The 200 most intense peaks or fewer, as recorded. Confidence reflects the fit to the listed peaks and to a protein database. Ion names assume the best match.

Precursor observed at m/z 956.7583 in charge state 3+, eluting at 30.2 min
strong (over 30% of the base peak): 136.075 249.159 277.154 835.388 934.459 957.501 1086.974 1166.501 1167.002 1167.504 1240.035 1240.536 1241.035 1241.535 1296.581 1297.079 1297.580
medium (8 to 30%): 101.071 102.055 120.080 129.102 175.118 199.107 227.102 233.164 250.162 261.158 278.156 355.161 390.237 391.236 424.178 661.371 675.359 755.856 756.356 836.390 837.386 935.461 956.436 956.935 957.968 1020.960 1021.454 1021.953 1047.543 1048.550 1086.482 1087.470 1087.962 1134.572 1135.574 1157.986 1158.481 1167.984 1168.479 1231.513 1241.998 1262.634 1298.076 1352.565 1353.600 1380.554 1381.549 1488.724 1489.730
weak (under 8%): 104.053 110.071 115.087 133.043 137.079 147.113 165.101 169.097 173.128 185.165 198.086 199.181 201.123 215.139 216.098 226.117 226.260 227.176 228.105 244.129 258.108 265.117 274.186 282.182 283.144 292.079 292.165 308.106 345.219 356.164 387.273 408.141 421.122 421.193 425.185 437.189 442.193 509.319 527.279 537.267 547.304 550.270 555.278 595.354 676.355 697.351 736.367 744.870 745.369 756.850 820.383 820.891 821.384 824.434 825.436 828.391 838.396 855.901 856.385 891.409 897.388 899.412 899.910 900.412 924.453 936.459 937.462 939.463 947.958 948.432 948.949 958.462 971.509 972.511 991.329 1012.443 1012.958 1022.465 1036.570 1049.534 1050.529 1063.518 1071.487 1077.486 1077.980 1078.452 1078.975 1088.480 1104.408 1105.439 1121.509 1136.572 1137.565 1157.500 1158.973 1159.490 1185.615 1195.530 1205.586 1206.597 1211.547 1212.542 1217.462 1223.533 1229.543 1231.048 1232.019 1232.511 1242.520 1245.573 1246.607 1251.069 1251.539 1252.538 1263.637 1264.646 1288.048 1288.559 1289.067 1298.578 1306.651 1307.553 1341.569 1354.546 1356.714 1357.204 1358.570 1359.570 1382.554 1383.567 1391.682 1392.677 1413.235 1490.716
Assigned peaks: 175.12 (y(1) +R), 274.19 (y(2) +V), 387.27 (y(3) +L), 547.30 (y(4) +C[Carbamidomethyl]), 675.36 (y(5) +Q), 835.39 (y(6) +C[Carbamidomethyl]), 934.46 (y(7) +V), 1047.54 (y(8) +L), 1134.57 (y(9) +S), 1262.63 (y(10) +Q), 1391.68 (y(11) +E), 1488.72 (y(12) +P), 744.87 (y(12)++), 820.38 (y(13)++ +E[Cation:Na]), 855.90 (y(14)++ +A), 899.41 (y(15)++ +S), 1020.96 (y(17)++ +EN), 1086.48 (y(18)++ +M), 1166.50 (y(19)++ +C[Carbamidomethyl]), 1240.04 (y(20)++ +F), 1296.58 (y(21)++ +L), 277.15 (b(2) +YL), 390.24 (b(3) +L), 697.35 (b(5) +FC[Carbamidomethyl]), 828.39 (b(6) +M), 1158.48 (b(9) +ENS), 1229.54 (b(10) +A), 1380.55 (b(11) +E[Cation:Na]), 736.37 (y(12)-NH3++), 1012.44 (y(17)-NH3++), 1077.49 (y(18)-H2O++), 1157.50 (y(19)-H2O++), 1157.99 (y(19)-NH3++), 1231.51 (y(20)-NH3++), 1288.05 (y(21)-NH3++), 249.16 (a(2)), 1352.57 (a(11)), 173.13 (int SL-CO), 198.09 (int QS-H2O), 199.11 (int PE-CO), 199.18 (int LL-CO), 201.12 (int SL), 216.10 (int QS), 227.10 (int PE), 227.18 (int LL), 233.16 (int LF-CO), 258.11 (int EQ), 261.16 (int LF), 292.08 (int C[Carbamidomethyl]M), 308.11 (int FC[Carbamidomethyl]), 355.16 (int PEQ), 421.12 (int C[Carbamidomethyl]ME), 421.19 (int LFC[Carbamidomethyl]), 442.19 (int PEQS), 555.28 (int PEQSL), 101.07 (imm. Q), 102.06 (imm. E), 104.05 (imm. M), 120.08 (imm. F), 133.04 (imm. C(cam)), 136.08 (imm. Y), 137.08 (imm. Y isotope), 228.11 (int PE isotope), 250.16 (a(2) isotope), 278.16 (b(2) isotope), 356.16 (int PEQ isotope), 745.37 (y(12)++ isotope), 820.89 (y(13)++ isotope), 836.39 (y(6) isotope), 837.39 (y(6) 2nd isotope), 838.40 (y(6) 3rd isotope), 899.91 (y(15)++ isotope), 900.41 (y(15)++ 2nd isotope), 935.46 (y(7) isotope), 936.46 (y(7) 2nd isotope), 937.46 (y(7) 3rd isotope), 1021.45 (y(17)++ isotope), 1021.95 (y(17)++ 2nd isotope), 1048.55 (y(8) isotope), 1077.98 (y(18)-H2O++ isotope), 1135.57 (y(9) isotope), 1136.57 (y(9) 2nd isotope), 1159.49 (b(9) isotope), 1167.00 (y(19)++ isotope), 1167.50 (y(19)++ 2nd isotope), 1232.02 (y(20)-NH3++ isotope), 1232.51 (y(20)-NH3++ 2nd isotope), 1240.54 (y(20)++ isotope), 1241.04 (y(20)++ 2nd isotope), 1241.54 (y(20)++ 3rd isotope), 1263.64 (y(10) isotope), 1264.65 (y(10) 2nd isotope), 1288.56 (y(21)-NH3++ isotope), 1289.07 (y(21)-NH3++ 2nd isotope), 1297.08 (y(21)++ isotope), 1297.58 (y(21)++ 2nd isotope), 1298.08 (y(21)++ 3rd isotope), 1381.55 (b(11) isotope), 1382.55 (b(11) 2nd isotope), 1383.57 (b(11) 3rd isotope), 1392.68 (y(11) isotope), 1489.73 (y(12) isotope)
Sequences that fit:
* YLLFC[Carbamidomethyl]MENSAEPEQSLVC[Carbamidomethyl]QC[Carbamidomethyl]LVR, carrying a sodium ion in place of a proton (+21.982 Da) at an undetermined site: 90%

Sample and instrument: Digestion protease: trypsin. Measured on Orbitrap Exploris 480.